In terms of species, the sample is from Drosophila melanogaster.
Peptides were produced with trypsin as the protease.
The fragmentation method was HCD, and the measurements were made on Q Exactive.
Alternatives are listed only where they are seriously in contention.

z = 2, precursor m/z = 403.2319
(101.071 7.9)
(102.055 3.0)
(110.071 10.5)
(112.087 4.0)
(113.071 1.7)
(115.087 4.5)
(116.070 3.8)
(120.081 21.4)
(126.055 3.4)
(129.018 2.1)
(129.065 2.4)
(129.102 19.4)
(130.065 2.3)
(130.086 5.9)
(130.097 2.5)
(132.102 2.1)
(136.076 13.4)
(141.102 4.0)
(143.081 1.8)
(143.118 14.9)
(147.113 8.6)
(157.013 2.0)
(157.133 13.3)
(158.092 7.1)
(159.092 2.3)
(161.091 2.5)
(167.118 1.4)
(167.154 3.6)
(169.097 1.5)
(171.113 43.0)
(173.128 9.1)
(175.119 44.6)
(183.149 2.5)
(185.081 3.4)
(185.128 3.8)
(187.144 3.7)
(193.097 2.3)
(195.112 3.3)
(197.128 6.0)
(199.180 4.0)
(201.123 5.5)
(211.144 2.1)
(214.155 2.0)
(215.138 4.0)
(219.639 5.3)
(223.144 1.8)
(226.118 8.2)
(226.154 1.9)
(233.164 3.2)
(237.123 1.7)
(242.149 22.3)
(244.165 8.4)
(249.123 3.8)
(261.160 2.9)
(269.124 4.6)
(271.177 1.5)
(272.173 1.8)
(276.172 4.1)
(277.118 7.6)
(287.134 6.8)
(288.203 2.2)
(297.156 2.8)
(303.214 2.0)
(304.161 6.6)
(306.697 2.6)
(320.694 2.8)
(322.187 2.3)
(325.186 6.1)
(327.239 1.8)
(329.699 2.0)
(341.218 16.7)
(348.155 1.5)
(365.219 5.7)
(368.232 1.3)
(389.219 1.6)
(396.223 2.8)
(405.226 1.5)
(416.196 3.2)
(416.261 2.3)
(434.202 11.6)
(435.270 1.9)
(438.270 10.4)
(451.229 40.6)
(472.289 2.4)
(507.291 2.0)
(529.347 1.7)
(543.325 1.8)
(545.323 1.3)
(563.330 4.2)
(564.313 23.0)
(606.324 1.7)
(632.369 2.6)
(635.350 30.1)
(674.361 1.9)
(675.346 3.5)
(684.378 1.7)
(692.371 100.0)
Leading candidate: LGAIFER (prob. 99%)
Elemental formula: C37H60N10O10 | Calculated monoisotopic mass: 804.4494 Da | Backbone bonds with an ion: 6 of 6 | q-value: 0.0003 | Protein's organism: Drosophila melanogaster | Neutral mass: 804.449 Da
Peak assignments:
* 175.119 = y(1)
* 304.161 = y(2)
* 451.229 = y(3)
* 564.313 = y(4)
* 635.350 = y(5)
* 692.371 = y(6)
* 171.113 = b(2)
* 242.149 = b(3)
* 158.092 = y(1)-17
* 287.134 = y(2)-17
* 434.202 = y(3)-17
* 674.361 = y(6)-18
* 675.346 = y(6)-17
* 143.118 = a(2)
* 214.155 = a(3)
* 101.071 = int GA-28
* 129.065 = int GA
* 157.133 = int AI-28
* 185.128 = int AI
* 233.164 = int IF-28
* 249.123 = int FE-28
* 261.160 = int IF
* 277.118 = int FE
* 389.219 = int GAIF
* 102.055 = Imm-E
* 112.087 = Imm-R-17
* 120.081 = Imm-F